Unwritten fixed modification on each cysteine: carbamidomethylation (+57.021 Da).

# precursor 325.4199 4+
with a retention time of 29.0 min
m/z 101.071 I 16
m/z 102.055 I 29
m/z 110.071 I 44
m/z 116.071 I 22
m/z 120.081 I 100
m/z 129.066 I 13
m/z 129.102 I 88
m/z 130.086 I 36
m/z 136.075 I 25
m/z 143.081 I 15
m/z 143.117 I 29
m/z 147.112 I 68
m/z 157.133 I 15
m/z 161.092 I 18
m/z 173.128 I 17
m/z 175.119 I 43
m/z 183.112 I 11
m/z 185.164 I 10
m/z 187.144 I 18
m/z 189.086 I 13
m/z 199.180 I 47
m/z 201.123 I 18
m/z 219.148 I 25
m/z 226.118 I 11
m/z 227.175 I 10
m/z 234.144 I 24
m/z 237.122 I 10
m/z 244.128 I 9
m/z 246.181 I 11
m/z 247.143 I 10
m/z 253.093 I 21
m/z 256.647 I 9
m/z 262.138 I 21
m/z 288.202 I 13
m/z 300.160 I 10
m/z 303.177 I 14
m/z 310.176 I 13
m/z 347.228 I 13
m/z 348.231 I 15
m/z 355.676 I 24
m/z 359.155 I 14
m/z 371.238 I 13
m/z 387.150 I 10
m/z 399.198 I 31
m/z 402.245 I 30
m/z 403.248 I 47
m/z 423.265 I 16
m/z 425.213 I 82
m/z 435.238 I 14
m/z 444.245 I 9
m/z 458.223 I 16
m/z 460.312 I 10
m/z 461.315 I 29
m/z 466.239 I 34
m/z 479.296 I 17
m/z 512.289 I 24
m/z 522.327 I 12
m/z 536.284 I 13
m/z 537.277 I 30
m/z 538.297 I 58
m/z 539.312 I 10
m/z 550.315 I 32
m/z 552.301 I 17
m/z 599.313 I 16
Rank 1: VKDDIESLHDK
Match probability: 99%
Formula: C55H91N15O21 | Calculated monoisotopic mass: 1297.6514 Da | Share of listed intensity explained: 26% | Bond coverage: 6 of 10 | Protein match: Cytoplasmic dynein 1 heavy chain 1 (Dync1h1, Q9JHU4) | Residues: 610-620 | Measured neutral mass: 1297.650 Da | Residues whose order the peaks leave open: V1-D4, I5-E6
Assignments:
| m/z | ion |
|---|---|
| 147.112 | y1 |
| 262.138 | y2 |
| 399.198 | y3 |
| 256.647 | y4++ |
| 599.313 | y5 |
| 300.160 | y5++ |
| 458.223 | b4 |
| 129.102 | y1-H2O |
| 130.086 | y1-NH3 |
| 244.128 | y2-H2O |
| 355.676 | y6-H2O++ |
| 102.055 | imm(E) |
| 110.071 | imm(H) |

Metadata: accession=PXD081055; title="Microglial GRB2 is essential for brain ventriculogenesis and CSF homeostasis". The biological material was derived from Mus musculus. Conditions of this sample: material: whole brain; genotype: microglia-specific Grb2 knockout (Cx3cr1-Cre Grb2 fl/fl); health: hydrocephalus. Enzyme: trypsin. How were the spectra acquired? On Q Exactive Plus, using HCD.